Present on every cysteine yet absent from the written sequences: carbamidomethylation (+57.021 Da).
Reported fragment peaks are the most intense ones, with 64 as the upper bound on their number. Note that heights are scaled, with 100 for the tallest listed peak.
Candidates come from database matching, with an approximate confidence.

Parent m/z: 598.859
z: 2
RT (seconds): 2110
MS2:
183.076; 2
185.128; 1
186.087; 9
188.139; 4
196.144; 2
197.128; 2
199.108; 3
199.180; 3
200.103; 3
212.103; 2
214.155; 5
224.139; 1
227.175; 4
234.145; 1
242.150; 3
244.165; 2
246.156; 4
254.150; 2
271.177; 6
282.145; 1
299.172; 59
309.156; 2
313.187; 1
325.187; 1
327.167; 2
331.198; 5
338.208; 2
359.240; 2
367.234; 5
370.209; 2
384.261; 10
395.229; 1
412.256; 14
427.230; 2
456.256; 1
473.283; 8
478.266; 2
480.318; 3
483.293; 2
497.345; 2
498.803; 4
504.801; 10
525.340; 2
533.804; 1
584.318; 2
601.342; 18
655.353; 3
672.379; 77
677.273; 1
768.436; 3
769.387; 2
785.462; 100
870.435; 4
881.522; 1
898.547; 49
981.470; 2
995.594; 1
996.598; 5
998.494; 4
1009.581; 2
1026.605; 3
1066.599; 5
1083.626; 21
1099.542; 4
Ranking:
#1 IGQIIAQNLAR, 99%
Formula: C52H93N17O15; Monoisotopic mass: 1195.7037 Da; Intensity explained: 84%; Backbone bonds with an ion: 9 of 10; Source protein: KOW domain-containing protein (CTHT_0013660, G0S1H9); Taxon: Chaetomium thermophilum; Order not shown by the fragments: A10-R11
Assigned peaks:
785.462 → y7
672.379 → y6
299.172 → b3
898.547 → y8
1083.626 → y10
601.342 → y5
412.256 → b4
384.261 → a4
186.087 → int. GQ
473.283 → y4
271.177 → a3
1066.599 → y10-NH3
214.155 → int. QI-CO
246.156 → y2
227.175 → int. II
1026.605 → y9
768.436 → y7-NH3
242.150 → int. QI
199.180 → int. II-CO
200.103 → int. AQ
655.353 → y6-NH3
497.345 → a5
584.318 → y5-NH3
359.240 → y3
1009.581 → y9-NH3
525.340 → b5
427.230 → int. IAQN
395.229 → b4-NH3
282.145 → b3-NH3
533.804 → y10-NH3^2+
881.522 → y8-NH3
456.256 → y4-NH3
185.128 → int. IA
313.187 → int. IAQ

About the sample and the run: The sample material stems from Thermochaetoides thermophila. Mitochondrial complex I was purified from the thermophilic fungus Chaetomium thermophilum for a cryo-EM structure study. A single proteomic run checks the protein composition of the purified complex. Experimental condition: material: purified mitochondrial complex I. Protease: trypsin. Instrument = Orbitrap Fusion Lumos; fragmentation = HCD.